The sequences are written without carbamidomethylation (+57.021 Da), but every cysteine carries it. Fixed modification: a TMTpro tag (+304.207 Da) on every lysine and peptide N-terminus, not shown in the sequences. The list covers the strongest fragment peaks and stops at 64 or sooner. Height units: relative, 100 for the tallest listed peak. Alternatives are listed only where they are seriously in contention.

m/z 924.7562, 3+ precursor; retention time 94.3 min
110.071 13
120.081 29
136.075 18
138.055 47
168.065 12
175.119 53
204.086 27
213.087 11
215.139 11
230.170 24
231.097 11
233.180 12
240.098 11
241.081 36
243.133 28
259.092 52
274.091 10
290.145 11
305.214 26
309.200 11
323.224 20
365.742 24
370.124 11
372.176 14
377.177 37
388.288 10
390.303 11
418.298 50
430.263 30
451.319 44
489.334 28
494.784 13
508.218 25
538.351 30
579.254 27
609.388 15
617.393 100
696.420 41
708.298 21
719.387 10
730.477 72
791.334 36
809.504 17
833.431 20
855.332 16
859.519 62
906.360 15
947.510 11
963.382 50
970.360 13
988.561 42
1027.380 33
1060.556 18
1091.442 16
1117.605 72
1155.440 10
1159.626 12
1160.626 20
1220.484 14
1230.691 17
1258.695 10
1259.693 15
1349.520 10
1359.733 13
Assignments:
175.119 y1 +R
290.145 y2 +D
377.177 y3 +S
508.218 y4 +M
579.254 y5 +A
708.298 y6 +E
855.332 y7 +M[Oxidation]
970.360 y8 +N[Deamidated]
1027.380 y9 +G
1155.440 y10 +Q
418.298 b1 +I
489.334 b2 +A
617.393 b3 +Q
730.477 b4 +L
859.519 b5 +E
988.561 b6 +E
1117.605 b7 +E
1230.691 b8 +L
1359.733 b9 +E
791.334 y7-CH4SO
906.360 y8-CH4SO
963.382 y9-CH4SO
1091.442 y10-CH4SO
1220.484 y11-CH4SO
1349.520 y12-CH4SO
390.303 a1
215.139 internal LE-CO
231.097 internal EE-CO
241.081 internal EE-H2O
243.133 internal LE
259.092 internal EE
372.176 internal LEE
305.214 intact tag
Sequence: IAQLEEELEEEQGN[Deamidated]M[Oxidation]EAMSDR
How sure: 99%
Modified residues: deamidation on N14 and oxidation on M15
Chemical formula: C106[13C]7H183N27[15N]2O47S2
Mass error: +1.1 ppm
Explained intensity: 63%
Bonds covered: 19 of 20
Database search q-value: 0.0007
From protein: Myosin-11 (MYH11, P35749)
Protein positions: 1738-1758
Organism: Homo sapiens
Precursor neutral mass: 2771.247 Da

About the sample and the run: Source organism: Homo sapiens. The protease used was trypsin. Precursors were fragmented using HCD; instrument: Orbitrap Exploris 480.